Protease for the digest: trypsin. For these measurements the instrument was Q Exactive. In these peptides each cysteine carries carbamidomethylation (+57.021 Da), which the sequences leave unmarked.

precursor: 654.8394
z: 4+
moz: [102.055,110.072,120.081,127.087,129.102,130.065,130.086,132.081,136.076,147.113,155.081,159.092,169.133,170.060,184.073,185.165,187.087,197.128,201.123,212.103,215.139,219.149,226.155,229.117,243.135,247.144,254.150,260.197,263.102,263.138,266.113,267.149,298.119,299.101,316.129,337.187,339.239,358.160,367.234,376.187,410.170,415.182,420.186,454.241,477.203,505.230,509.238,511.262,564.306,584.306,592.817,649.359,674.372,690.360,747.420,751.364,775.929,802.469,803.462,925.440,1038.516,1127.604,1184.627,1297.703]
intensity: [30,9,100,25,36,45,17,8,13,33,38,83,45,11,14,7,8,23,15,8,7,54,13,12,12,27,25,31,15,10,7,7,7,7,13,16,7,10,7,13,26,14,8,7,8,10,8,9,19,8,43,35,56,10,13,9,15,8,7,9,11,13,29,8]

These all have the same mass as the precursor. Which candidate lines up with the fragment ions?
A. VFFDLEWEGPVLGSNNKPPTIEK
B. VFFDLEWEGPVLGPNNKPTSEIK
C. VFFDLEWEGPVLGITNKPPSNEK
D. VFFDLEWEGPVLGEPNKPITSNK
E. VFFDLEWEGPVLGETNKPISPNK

VFFDLEWEGPVLGPNNKPTSEIK, candidate B. Matched b and y ions by option: 12 for A, 15 for B, 13 for C, 12 for D and 12 for E.

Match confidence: confident
Peaks accounted for: 102.06 imm. E, 120.08 imm. F, 127.09 internal GP-28, 129.10 y1-18, 130.09 y1-17, 147.11 y1, 155.08 internal GP, 159.09 imm. W, 169.13 internal PV-28, 197.13 internal PV, 201.12 internal DL-28, 212.10 internal PN, 215.14 internal LE-28, 219.15 a2, 226.16 internal KP, 229.12 internal DL, 243.14 internal LE, 247.14 b2, 254.15 internal GPV, 260.20 y2, 263.10 internal FD, 298.12 internal EW-18, 316.13 internal EW, 358.16 internal DLE, 367.23 internal GPVL, 376.19 internal FDL, 410.17 internal FFD, 415.18 internal PTSE, 454.24 internal PNNK, 505.23 internal FDLE, 509.24 b4, 564.31 y10^2+, 584.31 y11-17^2+, 592.82 y11^2+, 649.36 y12^2+, 674.37 y6, 747.42 y14^2+, 751.36 b6, 775.93 y15^2+, 802.47 y7, 1127.60 y10, 1184.63 y11, 1297.70 y12